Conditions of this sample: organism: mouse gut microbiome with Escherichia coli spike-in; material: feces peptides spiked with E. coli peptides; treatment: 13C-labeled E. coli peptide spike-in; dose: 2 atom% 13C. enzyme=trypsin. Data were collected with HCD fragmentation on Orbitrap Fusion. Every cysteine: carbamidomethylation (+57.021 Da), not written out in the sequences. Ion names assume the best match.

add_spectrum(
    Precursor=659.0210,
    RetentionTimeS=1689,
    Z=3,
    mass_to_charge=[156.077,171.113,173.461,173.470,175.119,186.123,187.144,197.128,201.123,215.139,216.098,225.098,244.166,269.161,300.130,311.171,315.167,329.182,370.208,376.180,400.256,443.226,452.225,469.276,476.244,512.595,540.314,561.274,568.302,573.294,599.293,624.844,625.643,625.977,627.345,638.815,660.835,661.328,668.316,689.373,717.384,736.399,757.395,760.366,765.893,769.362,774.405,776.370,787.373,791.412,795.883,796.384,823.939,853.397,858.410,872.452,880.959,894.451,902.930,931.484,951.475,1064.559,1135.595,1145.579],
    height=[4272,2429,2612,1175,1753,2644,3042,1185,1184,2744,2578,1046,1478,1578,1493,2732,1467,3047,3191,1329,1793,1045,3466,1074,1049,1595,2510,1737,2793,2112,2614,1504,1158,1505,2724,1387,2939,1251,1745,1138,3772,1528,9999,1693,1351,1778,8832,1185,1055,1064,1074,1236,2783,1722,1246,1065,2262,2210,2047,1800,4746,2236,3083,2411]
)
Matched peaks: 171.113 internal LG, 175.119 y1, 187.144 a2, 197.128 b2-H2O, 215.139 b2, 216.098 internal TN, 300.130 internal NGGA, 311.171 b3-H2O, 315.167 internal TNV, 329.182 b3, 476.244 y10²⁺, 561.274 y6, 568.302 y12²⁺, 624.844 y13²⁺, 717.384 y16²⁺, 736.399 b16²⁺, 757.395 y8, 765.893 y17-NH3²⁺, 774.405 y17²⁺, 823.939 y18²⁺, 872.452 y19-NH3²⁺, 880.959 y19²⁺, 894.451 y9, 931.484 y20²⁺, 951.475 y10, 1064.559 y11, 1135.595 y12
Candidate: ITNVNGGAIALGHPVGASGNR (0.99)
Modifications: none
Chemical formula: C83H139N29O27
Precursor mass error: +0.8 ppm
Matched intensity: 53%
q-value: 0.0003